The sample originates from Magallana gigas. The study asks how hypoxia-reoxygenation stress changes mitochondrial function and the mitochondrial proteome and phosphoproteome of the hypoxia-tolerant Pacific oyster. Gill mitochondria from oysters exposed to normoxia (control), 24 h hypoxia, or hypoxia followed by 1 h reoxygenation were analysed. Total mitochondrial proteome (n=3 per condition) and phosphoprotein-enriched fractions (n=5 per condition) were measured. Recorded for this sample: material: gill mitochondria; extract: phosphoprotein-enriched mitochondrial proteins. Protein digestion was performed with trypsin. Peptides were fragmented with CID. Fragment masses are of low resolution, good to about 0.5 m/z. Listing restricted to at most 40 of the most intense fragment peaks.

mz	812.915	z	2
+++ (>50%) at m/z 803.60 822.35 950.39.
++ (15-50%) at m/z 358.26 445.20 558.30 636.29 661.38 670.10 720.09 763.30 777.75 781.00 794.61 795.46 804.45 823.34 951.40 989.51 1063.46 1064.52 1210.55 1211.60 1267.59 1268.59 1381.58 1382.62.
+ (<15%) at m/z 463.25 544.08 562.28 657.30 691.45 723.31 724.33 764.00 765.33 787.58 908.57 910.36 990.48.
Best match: VSVEFIKGEYDNPK, very high
Modified residues: none | Bonds covered: 10 of 13 | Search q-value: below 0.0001 | Measured neutral mass: 1623.815 Da | Order not fixed by the main ion series: V3-E4, Y10-D11, P13-K14
Annotated peaks: y(3) 358.26, b(5) 562.28, y(5) 636.29, b(6)-H2O 657.30, y(11)-H2O²⁺ 661.38, b(12)²⁺ 691.45, y(12)²⁺ 720.09, y(13)²⁺ 763.30, y(6) 765.33, y(7) 822.35, y(7)+i 823.34, y(8) 950.39, y(8)+i 951.40, b(9) 989.51, b(9)+i 990.48, y(9) 1063.46, y(9)+i 1064.52, y(10) 1210.55, y(10)+i 1211.60, b(11) 1267.59, b(11)+i 1268.59, b(12) 1381.58, b(12)+i 1382.62